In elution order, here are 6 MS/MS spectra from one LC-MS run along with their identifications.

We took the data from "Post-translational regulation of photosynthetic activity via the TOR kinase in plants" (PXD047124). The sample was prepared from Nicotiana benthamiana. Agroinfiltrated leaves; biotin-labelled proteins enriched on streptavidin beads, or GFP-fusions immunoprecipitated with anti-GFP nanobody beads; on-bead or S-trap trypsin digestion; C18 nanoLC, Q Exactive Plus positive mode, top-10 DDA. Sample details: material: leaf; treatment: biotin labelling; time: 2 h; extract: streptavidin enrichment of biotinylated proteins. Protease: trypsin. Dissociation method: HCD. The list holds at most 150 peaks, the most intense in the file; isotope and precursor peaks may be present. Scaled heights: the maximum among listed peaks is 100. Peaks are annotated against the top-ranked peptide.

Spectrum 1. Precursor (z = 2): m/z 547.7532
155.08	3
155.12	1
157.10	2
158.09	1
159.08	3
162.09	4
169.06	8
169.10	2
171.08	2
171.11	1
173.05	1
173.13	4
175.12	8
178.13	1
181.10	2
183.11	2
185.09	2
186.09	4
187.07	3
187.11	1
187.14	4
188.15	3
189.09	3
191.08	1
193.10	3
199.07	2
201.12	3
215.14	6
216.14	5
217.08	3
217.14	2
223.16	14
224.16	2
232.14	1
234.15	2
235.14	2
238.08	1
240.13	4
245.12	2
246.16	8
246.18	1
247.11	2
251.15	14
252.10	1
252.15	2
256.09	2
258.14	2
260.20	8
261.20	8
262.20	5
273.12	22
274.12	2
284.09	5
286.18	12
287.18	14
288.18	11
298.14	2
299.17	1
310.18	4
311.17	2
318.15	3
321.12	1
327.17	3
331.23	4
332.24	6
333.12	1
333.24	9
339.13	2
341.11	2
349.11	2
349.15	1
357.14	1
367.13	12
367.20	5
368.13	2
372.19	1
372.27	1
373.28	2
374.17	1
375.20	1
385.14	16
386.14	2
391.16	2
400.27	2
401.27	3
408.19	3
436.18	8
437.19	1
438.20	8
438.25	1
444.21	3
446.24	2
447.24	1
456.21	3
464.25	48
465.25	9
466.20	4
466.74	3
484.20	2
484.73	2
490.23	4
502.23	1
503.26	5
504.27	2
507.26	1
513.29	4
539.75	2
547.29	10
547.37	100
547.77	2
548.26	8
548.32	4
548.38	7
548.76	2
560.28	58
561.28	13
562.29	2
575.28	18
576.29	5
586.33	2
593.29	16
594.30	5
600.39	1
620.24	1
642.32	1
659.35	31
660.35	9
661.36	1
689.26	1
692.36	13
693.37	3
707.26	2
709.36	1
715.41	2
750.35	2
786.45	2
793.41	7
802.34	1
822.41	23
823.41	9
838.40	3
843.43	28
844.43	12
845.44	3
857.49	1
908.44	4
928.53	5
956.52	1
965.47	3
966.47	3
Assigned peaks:
159.08  a2+
169.06  b2-H2O+
187.07  b2+
284.09  b3-H2O+
310.18  y2+
318.15  internal PGY
367.20  y3+
385.14  b4-H2O+
386.14  b4-H2O+ isotope
446.24  y4-H2O+
447.24  y4-H2O+ isotope
464.25  y4+
465.25  y4+ isotope
484.20  b5-H2O+
575.28  y5-H2O+
576.29  y5-H2O+ isotope
593.29  y5+
594.30  y5+ isotope
692.36  y6+
693.37  y6+ isotope
793.41  y7+
908.44  y8+
965.47  y9+
Proposed peptide: EGDTVEPGYK (0.99)
Precursor error: -0.8 ppm
Precursor neutral mass: 1093.492 Da

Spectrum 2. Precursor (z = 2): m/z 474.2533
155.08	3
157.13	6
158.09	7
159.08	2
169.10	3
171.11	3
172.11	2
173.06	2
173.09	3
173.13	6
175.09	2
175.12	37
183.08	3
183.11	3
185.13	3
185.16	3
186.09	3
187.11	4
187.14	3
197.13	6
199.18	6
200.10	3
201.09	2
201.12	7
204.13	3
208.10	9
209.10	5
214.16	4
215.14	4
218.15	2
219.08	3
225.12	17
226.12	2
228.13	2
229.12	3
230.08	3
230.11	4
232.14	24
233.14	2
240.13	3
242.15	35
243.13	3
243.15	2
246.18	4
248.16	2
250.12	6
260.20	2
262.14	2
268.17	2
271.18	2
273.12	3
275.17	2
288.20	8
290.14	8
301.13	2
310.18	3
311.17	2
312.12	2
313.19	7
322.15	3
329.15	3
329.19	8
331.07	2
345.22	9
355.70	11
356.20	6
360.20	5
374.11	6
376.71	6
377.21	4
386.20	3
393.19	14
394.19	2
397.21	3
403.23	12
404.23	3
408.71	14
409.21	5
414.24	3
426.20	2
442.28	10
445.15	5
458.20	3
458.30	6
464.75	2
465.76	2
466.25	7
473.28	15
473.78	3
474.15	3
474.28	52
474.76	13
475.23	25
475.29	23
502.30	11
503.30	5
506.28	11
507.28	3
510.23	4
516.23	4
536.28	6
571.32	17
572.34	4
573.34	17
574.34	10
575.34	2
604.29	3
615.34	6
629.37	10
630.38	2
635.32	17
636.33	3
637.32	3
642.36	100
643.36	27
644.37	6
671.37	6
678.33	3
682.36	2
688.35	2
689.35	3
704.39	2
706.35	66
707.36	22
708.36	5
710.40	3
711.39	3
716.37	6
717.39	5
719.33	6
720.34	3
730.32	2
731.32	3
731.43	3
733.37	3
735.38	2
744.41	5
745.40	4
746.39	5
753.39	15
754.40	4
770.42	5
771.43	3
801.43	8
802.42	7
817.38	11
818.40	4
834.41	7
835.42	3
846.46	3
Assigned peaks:
158.09  y1-NH3+
175.12  y1+
214.16  a2+
225.12  b2-NH3+
242.15  b2+
243.15  b2+ isotope
313.19  b3+
322.15  y2+
329.15  internal QAE
329.19  y3-CH4SO+
393.19  y3+
394.19  y3+ isotope
408.71  y7-H2O++
409.21  y7-H2O++ isotope
442.28  y4-CH4SO+
506.28  y4+
507.28  y4+ isotope
571.32  y5-CH4SO+
635.32  y5+
636.33  y5+ isotope
642.36  y6-CH4SO+
643.36  y6-CH4SO+ isotope
644.37  y6-CH4SO+ 2nd isotope
688.35  y6-H2O+
706.35  y6+
707.36  y6+ isotope
708.36  y6+ 2nd isotope
770.42  y7-CH4SO+
771.43  y7-CH4SO+ isotope
817.38  y7-NH3+
834.41  y7+
835.42  y7+ isotope
Proposed peptide: LQAEIAM[Oxidation]R (0.99)
Precursor error: +1.5 ppm
Precursor neutral mass: 946.492 Da

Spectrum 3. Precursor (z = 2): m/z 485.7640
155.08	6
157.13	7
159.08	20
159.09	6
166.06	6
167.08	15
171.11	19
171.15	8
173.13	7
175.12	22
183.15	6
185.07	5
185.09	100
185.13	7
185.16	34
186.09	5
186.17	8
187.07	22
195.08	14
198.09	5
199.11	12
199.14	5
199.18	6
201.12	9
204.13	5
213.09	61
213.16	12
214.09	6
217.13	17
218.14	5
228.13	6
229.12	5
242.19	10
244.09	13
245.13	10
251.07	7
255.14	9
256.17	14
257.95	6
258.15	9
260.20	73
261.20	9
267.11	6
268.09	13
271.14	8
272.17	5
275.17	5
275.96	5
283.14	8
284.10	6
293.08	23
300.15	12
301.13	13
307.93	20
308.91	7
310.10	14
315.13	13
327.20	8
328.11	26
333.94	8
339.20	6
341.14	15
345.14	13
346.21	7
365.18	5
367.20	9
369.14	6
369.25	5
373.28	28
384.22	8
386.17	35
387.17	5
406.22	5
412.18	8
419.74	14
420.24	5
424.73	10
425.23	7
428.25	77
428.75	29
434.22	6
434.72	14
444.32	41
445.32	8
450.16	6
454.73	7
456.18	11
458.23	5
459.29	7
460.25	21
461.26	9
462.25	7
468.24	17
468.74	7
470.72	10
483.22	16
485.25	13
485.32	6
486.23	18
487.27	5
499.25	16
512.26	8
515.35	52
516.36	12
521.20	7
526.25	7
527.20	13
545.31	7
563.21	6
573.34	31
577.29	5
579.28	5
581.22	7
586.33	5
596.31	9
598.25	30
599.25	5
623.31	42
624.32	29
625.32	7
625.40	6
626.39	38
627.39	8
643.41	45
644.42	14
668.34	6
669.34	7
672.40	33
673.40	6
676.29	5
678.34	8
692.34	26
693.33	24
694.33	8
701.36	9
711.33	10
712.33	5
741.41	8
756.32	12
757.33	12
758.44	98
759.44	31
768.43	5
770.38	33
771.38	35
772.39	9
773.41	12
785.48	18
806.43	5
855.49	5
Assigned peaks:
157.13  internal AI-CO
185.09  a2+
185.13  internal AI
186.09  a2+ isotope
195.08  b2-H2O+
213.09  b2+
214.09  b2+ isotope
242.19  y2-H2O+
244.09  internal DQ
256.17  internal AAI
260.20  y2+
261.20  y2+ isotope
271.14  internal QAA
310.10  b3-H2O+
315.13  internal DQA
328.11  b3+
341.14  internal PDQ
369.25  internal AAIL
373.28  y3+
384.22  internal QAAI
386.17  internal DQAA
387.17  internal DQAA isotope
412.18  internal PDQA
419.74  y8-NH3++
420.24  y8-NH3++ isotope
428.25  y8++
428.75  y8++ isotope
444.32  y4+
445.32  y4+ isotope
456.18  b4+
483.22  internal PDQAA
515.35  y5+
516.36  y5+ isotope
527.20  b5+
581.22  b6-NH3+
596.31  internal PDQAAI
598.25  b6+
599.25  b6+ isotope
626.39  y6-NH3+
627.39  y6-NH3+ isotope
643.41  y6+
644.42  y6+ isotope
711.33  b7+
712.33  b7+ isotope
741.41  y7-NH3+
758.44  y7+
759.44  y7+ isotope
855.49  y8+
Proposed peptide: DPDQAAILK (0.99)
Precursor error: +0.3 ppm
Precursor neutral mass: 969.513 Da
Looks chimeric with: GEIVNLAQK, 2+, precursor 486.28. Ions: b2+ 187.07, y2+ 275.17, b3+ 300.15, y3+ 346.21, y4+ 459.29, y5+ 573.34, y6+ 672.40, y7+ 785.48

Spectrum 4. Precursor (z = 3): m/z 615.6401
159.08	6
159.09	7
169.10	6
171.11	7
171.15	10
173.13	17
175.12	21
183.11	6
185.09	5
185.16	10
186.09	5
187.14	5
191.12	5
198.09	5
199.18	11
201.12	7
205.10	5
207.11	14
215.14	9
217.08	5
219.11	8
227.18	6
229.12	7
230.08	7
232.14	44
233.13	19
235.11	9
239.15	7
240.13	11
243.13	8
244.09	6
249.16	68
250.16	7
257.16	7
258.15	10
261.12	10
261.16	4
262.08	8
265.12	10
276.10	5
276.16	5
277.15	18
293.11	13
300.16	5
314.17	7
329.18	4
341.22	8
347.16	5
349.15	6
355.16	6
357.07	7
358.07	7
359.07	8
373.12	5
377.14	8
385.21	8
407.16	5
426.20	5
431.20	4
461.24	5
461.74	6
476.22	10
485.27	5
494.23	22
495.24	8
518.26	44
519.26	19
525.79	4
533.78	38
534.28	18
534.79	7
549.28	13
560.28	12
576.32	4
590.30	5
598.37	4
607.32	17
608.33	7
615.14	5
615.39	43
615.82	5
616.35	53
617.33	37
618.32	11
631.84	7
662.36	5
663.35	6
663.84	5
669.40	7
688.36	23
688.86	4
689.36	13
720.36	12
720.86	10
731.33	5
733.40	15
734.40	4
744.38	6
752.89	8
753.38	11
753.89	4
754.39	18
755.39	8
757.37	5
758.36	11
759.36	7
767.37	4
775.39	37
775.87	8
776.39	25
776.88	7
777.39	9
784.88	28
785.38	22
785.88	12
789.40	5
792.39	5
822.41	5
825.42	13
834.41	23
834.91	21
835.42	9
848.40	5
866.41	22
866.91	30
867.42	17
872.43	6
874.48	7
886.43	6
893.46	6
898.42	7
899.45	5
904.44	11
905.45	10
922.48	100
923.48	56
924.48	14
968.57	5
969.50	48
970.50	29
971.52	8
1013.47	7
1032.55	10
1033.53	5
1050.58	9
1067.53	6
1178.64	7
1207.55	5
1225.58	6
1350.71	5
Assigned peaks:
175.12  y1+
232.14  y2+
249.16  a2+
250.16  a2+ isotope
277.15  b2+
347.16  y3+
407.16  internal YEN
461.74  y8++
494.23  y4+
495.24  y4+ isotope
525.79  y9++
576.32  internal PAFIF
607.32  y5+
608.33  y5+ isotope
688.36  y12-CH4SO++
720.36  y12++
731.33  b6-CH4SO+
754.39  y6+
755.39  y6+ isotope
775.87  y13-H2O++
784.88  y13++
785.38  y13++ isotope
785.88  y13++ 2nd isotope
825.42  y7+
834.41  y14-CH4SO++
834.91  y14-CH4SO++ isotope
835.42  y14-CH4SO++ 2nd isotope
866.41  y14++
866.91  y14++ isotope
867.42  y14++ 2nd isotope
922.48  y8+
923.48  y8+ isotope
924.48  y8+ 2nd isotope
1050.58  y9+
1178.64  y10+
Proposed peptide: IYENM[Oxidation]QKPAFIFDGR (0.99)
Precursor error: +3.1 ppm
Precursor neutral mass: 1843.898 Da

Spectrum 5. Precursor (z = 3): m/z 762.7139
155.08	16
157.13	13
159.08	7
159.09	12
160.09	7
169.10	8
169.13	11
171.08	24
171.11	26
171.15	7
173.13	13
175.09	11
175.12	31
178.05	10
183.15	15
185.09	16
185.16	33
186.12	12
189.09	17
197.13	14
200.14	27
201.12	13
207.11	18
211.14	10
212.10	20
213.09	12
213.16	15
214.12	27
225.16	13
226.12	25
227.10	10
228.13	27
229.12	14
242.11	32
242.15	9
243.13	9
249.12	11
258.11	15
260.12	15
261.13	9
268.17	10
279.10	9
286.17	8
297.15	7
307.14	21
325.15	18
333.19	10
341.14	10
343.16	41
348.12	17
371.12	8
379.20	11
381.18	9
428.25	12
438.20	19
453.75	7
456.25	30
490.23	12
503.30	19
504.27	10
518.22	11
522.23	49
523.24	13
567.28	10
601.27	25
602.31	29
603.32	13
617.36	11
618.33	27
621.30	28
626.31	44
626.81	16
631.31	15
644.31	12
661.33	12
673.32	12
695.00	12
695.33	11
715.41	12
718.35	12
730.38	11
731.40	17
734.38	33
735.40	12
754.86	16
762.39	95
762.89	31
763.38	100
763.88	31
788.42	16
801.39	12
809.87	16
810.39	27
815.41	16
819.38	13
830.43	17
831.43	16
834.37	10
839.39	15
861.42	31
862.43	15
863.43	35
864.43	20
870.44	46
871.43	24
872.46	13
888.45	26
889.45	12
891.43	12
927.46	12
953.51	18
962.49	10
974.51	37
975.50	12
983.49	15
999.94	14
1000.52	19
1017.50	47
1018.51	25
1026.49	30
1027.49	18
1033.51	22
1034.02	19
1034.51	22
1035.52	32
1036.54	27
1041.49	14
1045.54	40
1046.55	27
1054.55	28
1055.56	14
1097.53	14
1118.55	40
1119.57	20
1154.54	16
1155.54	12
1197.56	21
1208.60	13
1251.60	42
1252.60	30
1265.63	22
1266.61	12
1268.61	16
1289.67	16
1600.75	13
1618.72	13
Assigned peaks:
207.11  a2+
226.12  internal PGA
228.13  internal GIG
307.14  y2+
428.25  internal LVSQ
518.22  internal PGAYE
522.23  y4+
621.30  y5+
626.31  y11++
626.81  y11++ isotope
644.31  b6-NH3+
661.33  b6+
718.35  b7+
734.38  y6+
863.43  y7+
864.43  y7+ isotope
870.44  b9-H2O+
871.43  b9-H2O+ isotope
888.45  b9+
889.45  b9+ isotope
1017.50  b10-H2O+
1018.51  b10-H2O+ isotope
1026.49  y8+
1027.49  y8+ isotope
1035.52  b10+
1036.54  b10+ isotope
1097.53  y9+
1154.54  y10+
1251.60  y11+
1252.60  y11+ isotope
Proposed peptide: YAKPNSGIGFPGAYELVSQC[Carbamidomethyl]K (0.99)
Precursor error: +2.1 ppm
Precursor neutral mass: 2285.120 Da

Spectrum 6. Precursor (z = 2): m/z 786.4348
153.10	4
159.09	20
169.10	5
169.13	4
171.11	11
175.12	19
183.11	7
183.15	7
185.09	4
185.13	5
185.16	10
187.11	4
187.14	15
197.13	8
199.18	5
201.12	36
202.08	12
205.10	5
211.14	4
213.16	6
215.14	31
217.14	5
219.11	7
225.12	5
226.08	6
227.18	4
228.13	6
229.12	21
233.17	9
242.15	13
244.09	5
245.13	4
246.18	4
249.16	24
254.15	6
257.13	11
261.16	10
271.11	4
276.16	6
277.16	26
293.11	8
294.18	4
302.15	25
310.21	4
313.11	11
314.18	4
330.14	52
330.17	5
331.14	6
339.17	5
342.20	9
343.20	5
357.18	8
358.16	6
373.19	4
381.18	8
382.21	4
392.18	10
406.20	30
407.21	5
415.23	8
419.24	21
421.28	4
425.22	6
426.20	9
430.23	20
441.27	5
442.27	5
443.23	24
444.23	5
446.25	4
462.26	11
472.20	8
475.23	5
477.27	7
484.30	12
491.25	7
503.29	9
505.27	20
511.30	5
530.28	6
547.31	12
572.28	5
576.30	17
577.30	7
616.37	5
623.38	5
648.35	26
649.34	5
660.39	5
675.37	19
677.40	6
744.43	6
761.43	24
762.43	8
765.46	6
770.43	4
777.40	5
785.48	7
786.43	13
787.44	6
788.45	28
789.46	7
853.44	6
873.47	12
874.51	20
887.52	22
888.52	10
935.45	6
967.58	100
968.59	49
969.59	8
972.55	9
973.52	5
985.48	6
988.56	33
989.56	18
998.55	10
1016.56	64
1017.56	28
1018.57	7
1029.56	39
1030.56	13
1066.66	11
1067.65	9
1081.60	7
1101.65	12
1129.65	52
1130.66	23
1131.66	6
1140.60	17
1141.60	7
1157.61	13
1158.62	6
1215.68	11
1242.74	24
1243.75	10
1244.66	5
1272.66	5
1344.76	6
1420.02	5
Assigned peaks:
202.08  b2+
276.16  y2+
313.11  b3-NH3+
330.14  b3+
331.14  b3+ isotope
342.20  internal IEV
415.23  a4+
426.20  b4-NH3+
443.23  b4+
444.23  b4+ isotope
462.26  y4+
576.30  y5+
577.30  y5+ isotope
675.37  y6+
788.45  y7+
789.46  y7+ isotope
887.52  y8+
888.52  y8+ isotope
998.55  y9-H2O+
1016.56  y9+
1017.56  y9+ isotope
1018.57  y9+ 2nd isotope
1129.65  y10+
1130.66  y10+ isotope
1131.66  y10+ 2nd isotope
1242.74  y11+
Proposed peptide: SNQLIEVLVNSVEK (0.99)
Precursor error: -1.0 ppm
Precursor neutral mass: 1570.855 Da
Looks chimeric with: LYEVVPPILTELGK, 2+, precursor 785.96. Ions: b2+ 277.16, b3+ 406.20, b4+ 505.27, y5+ 547.31, y6+ 660.39, y9+ 967.58, y10+ 1066.66